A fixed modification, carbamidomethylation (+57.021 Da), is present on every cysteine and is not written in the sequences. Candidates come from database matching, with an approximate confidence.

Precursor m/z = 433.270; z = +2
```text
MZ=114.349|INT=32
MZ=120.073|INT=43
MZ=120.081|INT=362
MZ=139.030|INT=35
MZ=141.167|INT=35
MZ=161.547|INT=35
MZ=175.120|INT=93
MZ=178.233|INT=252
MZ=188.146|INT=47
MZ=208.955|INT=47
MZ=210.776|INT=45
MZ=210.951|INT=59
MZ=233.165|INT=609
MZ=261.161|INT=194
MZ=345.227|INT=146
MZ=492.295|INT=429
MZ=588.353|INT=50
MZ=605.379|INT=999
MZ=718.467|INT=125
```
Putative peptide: FLLFGLR [0.99]
Explained intensity: 83%; Bonds covered: 5 of 6; Measured neutral mass: 864.525 Da; Residues whose order the peaks leave open: G5-L6
Peak assignments: 605.38 y(5), 233.17 a(2), 492.30 y(4), 120.08 immonium F, 261.16 b(2), 345.23 y(3), 718.47 y(6), 175.12 y(1), 588.35 y(5)-NH3

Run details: enzyme=trypsin. Note that the data were acquired on Orbitrap Fusion Lumos with HCD fragmentation.